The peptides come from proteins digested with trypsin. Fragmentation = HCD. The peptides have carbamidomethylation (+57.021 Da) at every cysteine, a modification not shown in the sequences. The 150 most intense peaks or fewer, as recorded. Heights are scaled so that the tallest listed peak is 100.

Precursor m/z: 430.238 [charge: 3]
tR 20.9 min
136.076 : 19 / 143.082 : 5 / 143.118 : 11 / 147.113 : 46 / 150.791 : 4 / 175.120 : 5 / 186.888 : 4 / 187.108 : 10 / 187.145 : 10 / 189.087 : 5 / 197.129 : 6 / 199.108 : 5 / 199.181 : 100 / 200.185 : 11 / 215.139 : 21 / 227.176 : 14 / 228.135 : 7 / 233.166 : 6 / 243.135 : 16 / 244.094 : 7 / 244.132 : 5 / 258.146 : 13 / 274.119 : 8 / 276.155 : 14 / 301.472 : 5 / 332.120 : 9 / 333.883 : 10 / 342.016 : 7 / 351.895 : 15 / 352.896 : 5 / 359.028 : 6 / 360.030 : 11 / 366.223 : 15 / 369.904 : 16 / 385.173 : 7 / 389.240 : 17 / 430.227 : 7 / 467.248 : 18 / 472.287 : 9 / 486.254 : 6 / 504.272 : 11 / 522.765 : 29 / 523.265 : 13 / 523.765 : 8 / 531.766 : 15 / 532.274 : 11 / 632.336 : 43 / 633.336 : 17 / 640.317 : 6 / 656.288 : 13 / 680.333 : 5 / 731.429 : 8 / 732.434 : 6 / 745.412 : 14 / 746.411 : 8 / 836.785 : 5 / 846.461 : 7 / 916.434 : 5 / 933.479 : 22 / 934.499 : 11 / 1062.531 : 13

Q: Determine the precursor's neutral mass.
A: From (m/z − 1.00728) × 3 we get 1287.692 Da.

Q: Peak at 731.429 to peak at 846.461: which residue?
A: A difference of 115.032 is observed; it matches aspartate (D), residue mass 115.027.

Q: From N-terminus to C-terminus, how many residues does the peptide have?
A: Residue count: 11.

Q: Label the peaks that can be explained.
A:
  199.181 a2
  147.113 y1
  522.765 y9-18^2+
  933.479 y8
  215.139 internal IE-28
  467.248 y8^2+
  389.240 y3
  243.135 internal IE
  366.223 y6^2+
  531.766 y9^2+
  276.155 y2
  227.176 b2
  1062.531 y9
  523.265 y9-18^2+ isotope
  258.146 y2-18
  200.185 a2 isotope
  504.272 y4
  731.429 y6
  523.765 y9-18^2+ 2nd isotope
  430.227 internal SDVK
  846.461 y7
  486.254 y4-18
  732.434 y6 isotope
  244.132 internal KD

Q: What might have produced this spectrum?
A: LIESDVKDIEK (0.99)

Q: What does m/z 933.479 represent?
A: m/z 933.479 represents y8, namely the last 8 residues (SDVKDIEK), charge 1+.

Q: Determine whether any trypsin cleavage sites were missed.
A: Uncut after K7; total 1.

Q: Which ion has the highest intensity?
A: The signal at m/z 199.181 is annotated a2: the first 2 residues (LI), charge 1+, minus CO.

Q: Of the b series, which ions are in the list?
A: b2.